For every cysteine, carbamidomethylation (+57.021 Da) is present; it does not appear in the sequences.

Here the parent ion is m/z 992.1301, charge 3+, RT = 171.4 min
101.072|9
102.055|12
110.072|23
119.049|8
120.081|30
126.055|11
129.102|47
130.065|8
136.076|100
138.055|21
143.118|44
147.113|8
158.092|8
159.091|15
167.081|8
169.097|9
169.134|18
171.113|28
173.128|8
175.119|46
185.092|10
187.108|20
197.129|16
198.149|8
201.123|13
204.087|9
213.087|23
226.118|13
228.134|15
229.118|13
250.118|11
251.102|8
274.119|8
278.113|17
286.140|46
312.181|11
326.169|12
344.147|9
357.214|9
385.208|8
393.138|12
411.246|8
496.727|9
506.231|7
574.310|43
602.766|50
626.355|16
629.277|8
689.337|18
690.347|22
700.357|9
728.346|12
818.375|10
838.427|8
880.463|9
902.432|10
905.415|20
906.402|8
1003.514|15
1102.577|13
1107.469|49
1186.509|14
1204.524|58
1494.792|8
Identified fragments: 175.119 is y1 | 312.181 is y2 | 411.246 is y3 | 574.310 is y4 | 689.337 is y5 | 818.375 is y6 | 905.415 is y7 | 496.727 is y8 2+ | 1107.469 is y9 | 1204.524 is y10 | 602.766 is y10 2+ | 171.113 is b2 | 286.140 is b3 | 385.208 is b4 | 629.277 is b6 | 728.346 is b7 | 1003.514 is b9 | 1102.577 is b10 | 158.092 is y1-NH3 | 1186.509 is y10-H2O | 838.427 is b8-H2O | 143.118 is a2 | 357.214 is a4 | 700.357 is a7 | 185.092 is PN(deam)-CO internal | 201.123 is LD-CO internal | 213.087 is PN(deam) internal | 228.134 is IN internal | 229.118 is LD internal | 250.118 is NY-CO internal | 278.113 is NY internal | 344.147 is DVE internal | 393.138 is NYD internal | 102.055 is immonium E | 110.072 is immonium H | 120.081 is immonium F | 136.076 is immonium Y
Assignment: GLDVEDVKFVINYDYPN(deam)SSEDYVHR - 99%
Modifications: deamidation on N17
Chemical formula: C133H192N32O46
Monoisotopic mass: 2973.3668 Da
Cleavages seen: 17 of 24
Organism: Homo sapiens
Measured neutral mass: 2973.368 Da
Residues whose order the peaks leave open: G1-L2, E5-D6, K8-F9, I11-Y15

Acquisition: Organism(s): Homo sapiens. Experimental condition: material: peripheral blood mononuclear cells; treatment: inflammatory stimulation; extract: nuclear proteins; method: Q Exactive LC-MS/MS. Cleavage enzyme: trypsin. Method used for fragmentation: HCD.